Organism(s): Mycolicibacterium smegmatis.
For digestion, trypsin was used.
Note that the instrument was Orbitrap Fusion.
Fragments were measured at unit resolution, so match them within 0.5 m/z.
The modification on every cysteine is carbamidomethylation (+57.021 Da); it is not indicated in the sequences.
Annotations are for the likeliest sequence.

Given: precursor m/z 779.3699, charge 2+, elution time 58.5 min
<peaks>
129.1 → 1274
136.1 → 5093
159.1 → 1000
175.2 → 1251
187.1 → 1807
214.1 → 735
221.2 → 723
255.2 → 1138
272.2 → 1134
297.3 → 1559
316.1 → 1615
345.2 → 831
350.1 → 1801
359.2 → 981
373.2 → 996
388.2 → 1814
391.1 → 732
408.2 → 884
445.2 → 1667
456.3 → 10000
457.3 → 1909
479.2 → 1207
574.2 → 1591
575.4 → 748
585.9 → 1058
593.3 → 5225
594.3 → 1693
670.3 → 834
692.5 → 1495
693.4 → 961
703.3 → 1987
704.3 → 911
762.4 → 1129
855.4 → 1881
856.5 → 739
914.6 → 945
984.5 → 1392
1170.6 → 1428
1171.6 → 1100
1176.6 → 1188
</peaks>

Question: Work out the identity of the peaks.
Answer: {"y1+ +R": 175.2, "y2+ +P": 272.2, "y3+ +S": 359.2, "y4+ +P": 456.3, "y5+ +H": 593.3, "y6+ +V": 692.5, "y7+ +Y": 855.4, "y8+ +E": 984.5, "y10+ +GE": 1170.6, "y10++": 585.9, "b3+ +(pyro)-QLY": 388.2, "b4+ +G": 445.2, "b5+ +E": 574.2, "b6+ +E": 703.3, "y2-NH3+": 255.2, "Imm-Y": 136.1, "y4+ 13C": 457.3, "y5+ 13C": 594.3, "b6+ 13C": 704.3, "y7+ 13C": 856.5, "y10+ 13C": 1171.6}

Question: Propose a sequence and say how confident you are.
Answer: (pyro)-QLYGEEYVHPSPR, firm, 99%

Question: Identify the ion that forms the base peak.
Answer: Peak at m/z 456.3, assigned y4+: the last 4 residues (PSPR), charge 1+.